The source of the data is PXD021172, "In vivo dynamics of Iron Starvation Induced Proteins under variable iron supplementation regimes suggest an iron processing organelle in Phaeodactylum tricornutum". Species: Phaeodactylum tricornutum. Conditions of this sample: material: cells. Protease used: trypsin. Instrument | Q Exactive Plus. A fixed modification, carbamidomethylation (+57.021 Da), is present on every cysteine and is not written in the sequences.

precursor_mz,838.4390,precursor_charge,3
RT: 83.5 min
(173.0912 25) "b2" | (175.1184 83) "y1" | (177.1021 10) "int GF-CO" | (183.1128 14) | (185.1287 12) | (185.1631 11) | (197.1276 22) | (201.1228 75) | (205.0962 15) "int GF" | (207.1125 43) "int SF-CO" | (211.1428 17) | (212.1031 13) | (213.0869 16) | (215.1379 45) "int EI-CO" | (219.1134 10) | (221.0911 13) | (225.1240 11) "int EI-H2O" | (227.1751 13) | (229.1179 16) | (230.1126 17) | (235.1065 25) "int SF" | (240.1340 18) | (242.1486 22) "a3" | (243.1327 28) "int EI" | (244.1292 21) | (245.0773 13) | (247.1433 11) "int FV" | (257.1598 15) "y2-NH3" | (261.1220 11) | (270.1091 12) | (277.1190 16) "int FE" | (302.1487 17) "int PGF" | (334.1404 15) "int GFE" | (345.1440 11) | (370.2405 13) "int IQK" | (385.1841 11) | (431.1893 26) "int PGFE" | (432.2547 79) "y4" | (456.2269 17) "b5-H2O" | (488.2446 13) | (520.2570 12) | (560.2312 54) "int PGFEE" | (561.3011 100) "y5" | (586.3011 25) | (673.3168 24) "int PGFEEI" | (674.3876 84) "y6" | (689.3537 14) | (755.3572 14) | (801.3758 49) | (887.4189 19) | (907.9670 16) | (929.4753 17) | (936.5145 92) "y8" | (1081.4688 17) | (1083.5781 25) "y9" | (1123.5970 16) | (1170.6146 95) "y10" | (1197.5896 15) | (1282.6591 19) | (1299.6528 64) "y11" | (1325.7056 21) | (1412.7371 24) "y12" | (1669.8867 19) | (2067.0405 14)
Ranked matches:
* ATPGFEEIQKLESFVYLETGVR	90%
Molecular formula: C115H177N27O36 | Matched intensity: 62% | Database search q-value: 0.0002 | From protein: ATP-grasp domain-containing protein (PHATRDRAFT_37283, B7G2N1) | Residues: 935-956 | Protein's organism: Phaeodactylum tricornutum | Order taken from the database: A1-T2, P3-K10, V15-Y16, T19-V21